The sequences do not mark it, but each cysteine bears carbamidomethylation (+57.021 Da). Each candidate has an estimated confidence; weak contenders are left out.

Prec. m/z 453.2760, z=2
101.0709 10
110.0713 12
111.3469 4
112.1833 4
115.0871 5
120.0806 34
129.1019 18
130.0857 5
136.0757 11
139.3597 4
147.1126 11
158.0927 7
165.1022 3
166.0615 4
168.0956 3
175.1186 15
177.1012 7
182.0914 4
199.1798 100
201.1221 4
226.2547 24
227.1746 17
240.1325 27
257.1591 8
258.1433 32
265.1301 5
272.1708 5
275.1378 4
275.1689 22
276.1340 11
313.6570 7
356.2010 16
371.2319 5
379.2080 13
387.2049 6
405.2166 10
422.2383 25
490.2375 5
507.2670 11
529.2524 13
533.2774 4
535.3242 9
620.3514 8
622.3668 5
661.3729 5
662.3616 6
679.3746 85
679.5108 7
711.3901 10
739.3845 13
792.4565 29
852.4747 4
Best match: LLGSLFQK (moderate, 80%); or LIEKFQK (very low, 15%)
Different peptides fit this precursor.
Labelled peaks (best match): 147.1126 = y1 | 275.1689 = y2 | 422.2383 = y3 | 535.3242 = y4 | 679.3746 = y6 | 792.4565 = y7 | 227.1746 = b2 | 371.2319 = b4 | 129.1019 = y1-H2O | 130.0857 = y1-NH3 | 257.1591 = y2-H2O | 258.1433 = y2-NH3 | 405.2166 = y3-NH3 | 661.3729 = y6-H2O | 199.1798 = a2 | 201.1221 = internal-SL | 276.1340 = internal-FQ | 101.0709 = imm(Q) | 120.0806 = imm(F)

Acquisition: Enzyme: trypsin. The mass spectrometer was Orbitrap Exploris 480.